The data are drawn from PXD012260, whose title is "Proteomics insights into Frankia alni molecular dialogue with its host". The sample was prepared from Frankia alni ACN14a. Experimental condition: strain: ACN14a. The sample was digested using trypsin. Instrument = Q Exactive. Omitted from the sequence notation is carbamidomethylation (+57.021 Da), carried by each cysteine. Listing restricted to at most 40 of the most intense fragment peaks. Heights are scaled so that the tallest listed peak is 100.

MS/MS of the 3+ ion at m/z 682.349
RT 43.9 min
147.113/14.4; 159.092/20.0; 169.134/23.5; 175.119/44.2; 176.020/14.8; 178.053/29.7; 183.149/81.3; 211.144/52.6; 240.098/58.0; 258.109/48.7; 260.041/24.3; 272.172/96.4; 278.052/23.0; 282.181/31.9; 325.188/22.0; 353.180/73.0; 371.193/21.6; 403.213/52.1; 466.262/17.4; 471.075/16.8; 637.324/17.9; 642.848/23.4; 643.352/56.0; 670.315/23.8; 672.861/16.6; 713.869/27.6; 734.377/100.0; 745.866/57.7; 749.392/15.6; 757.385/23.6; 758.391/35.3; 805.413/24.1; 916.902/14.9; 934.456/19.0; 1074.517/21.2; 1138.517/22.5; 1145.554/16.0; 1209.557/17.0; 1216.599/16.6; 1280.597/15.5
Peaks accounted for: 734.377 y6; 183.149 PL-CO internal; 353.180 b3-H2O; 240.098 b2-H2O; 745.866 y14(2+); 211.144 PL internal; 403.213 y3; 258.109 b2; 175.119 y1; 282.181 LAP internal; 713.869 y14-CH4SO(2+); 805.413 y7; 1138.517 y10; 371.193 b3; 1074.517 y10-CH4SO; 934.456 y8; 637.324 y5; 466.262 b4-H2O; 1209.557 y11; 1145.554 y11-CH4SO; 1280.597 y12
Suggested sequence: EQLLAPLAAGM[Oxidation]EAPPHPMR - 99%
Chemical formula: C89H145N25O26S2
Theoretical neutral mass: 2044.0234 Da
Share of listed intensity explained: 62%
Backbone bonds with an ion: 12 of 18
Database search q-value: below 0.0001
Species: Frankia alni
Neutral mass: 2044.025 Da
Order taken from the database: E1-Q2, L4-A5, P6-L7, G10-M11, P15-H16, P17-M18